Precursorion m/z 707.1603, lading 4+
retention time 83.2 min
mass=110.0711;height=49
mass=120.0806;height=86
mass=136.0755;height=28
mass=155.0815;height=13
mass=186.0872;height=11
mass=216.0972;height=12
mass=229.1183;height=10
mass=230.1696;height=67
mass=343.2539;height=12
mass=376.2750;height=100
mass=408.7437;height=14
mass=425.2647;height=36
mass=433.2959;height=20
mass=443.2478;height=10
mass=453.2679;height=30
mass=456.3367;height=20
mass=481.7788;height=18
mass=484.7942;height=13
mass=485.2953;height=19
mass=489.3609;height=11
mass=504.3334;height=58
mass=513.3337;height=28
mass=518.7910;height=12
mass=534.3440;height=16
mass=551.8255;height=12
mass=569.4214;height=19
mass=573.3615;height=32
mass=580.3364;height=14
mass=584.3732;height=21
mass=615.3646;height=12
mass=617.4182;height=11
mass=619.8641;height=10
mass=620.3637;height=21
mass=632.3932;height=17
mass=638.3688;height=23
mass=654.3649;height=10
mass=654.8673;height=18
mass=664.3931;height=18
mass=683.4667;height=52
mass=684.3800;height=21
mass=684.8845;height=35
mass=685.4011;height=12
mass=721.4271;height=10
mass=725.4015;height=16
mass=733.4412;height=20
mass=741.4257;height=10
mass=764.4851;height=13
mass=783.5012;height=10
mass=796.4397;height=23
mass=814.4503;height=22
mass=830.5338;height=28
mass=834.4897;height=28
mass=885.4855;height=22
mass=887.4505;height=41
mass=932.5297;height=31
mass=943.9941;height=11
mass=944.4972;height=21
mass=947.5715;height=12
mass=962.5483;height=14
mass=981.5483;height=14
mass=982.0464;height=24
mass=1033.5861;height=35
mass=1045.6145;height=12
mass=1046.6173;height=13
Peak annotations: 120.08 (imm. F) | 136.08 (imm. Y) | 186.09 (int GGA) | 230.17 (whole tag) | 343.25 (b1) | 376.28 (y1) | 408.74 (y5-H2O++) | 456.34 (b2) | 504.33 (y2) | 569.42 (b3) | 615.36 (y3-NH3) | 632.39 (y3) | 683.47 (b5) | 733.44 (y4) | 830.53 (b6) | 834.49 (y5) | 947.57 (y6) | 1045.61 (b8) | 1046.62 (b8 M+1)
What it could be:
1. [TMT6plex]-IILGGFSQGGALSLYTALTTQQK[TMT6plex]: 0.99
Modified residues: a TMT 6/10/11-plex tag on the N-terminus and a TMT 6/10/11-plex tag on K23
Formula: C123[13C]8H215N29[15N]2O37
Calculated mass: 2824.6104 Da
Error: +0.6 ppm
Intensity explained: 41%
Protein: Acyl-protein thioesterase 1 (Lypla1, P97823)
Location: 113-135
Species: Mus musculus

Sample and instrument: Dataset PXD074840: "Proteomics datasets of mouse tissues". Taxon: Mus musculus. Recorded for this sample: strain: C57BL/6N; sex: male and female mixed in TMT set. Digested with trypsin. Mass spectrometer: Orbitrap Exploris 240. Fragmentation method: HCD.